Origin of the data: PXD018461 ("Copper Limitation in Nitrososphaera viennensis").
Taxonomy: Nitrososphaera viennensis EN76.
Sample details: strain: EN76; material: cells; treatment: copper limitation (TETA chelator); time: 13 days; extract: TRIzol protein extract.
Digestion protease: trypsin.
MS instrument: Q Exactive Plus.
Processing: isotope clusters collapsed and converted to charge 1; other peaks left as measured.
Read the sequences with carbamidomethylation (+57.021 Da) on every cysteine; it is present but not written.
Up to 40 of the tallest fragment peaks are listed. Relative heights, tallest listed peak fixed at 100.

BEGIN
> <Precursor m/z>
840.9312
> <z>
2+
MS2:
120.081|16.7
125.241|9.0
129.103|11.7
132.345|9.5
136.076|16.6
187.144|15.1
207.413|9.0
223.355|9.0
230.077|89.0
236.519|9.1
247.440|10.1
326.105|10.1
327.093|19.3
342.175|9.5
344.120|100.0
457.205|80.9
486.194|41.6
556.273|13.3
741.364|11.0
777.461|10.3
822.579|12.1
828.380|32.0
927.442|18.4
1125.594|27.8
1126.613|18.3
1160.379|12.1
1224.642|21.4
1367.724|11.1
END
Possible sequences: {"DNNLVVVVSALAHNES": 0.99}
Modified residues: none; Molecular formula: C71H117N21O26; Precursor mass error: -0.0 ppm; Explained intensity: 73%; Cleavages seen: 8 of 15; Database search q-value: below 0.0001; Species: Nitrososphaera viennensis; Measured neutral mass: 1679.848 Da; Order not shown by the fragments: D1-N2, A10-A12, H13-S16
Interpreted peaks: y4 486.194, y7 741.364, y8 828.380, y9 927.442, y11 1125.594, y12 1224.642, b2 230.077, b3 344.120, b4 457.205, b5 556.273, b3-H2O 326.105, b3-NH3 327.093, NNL internal 342.175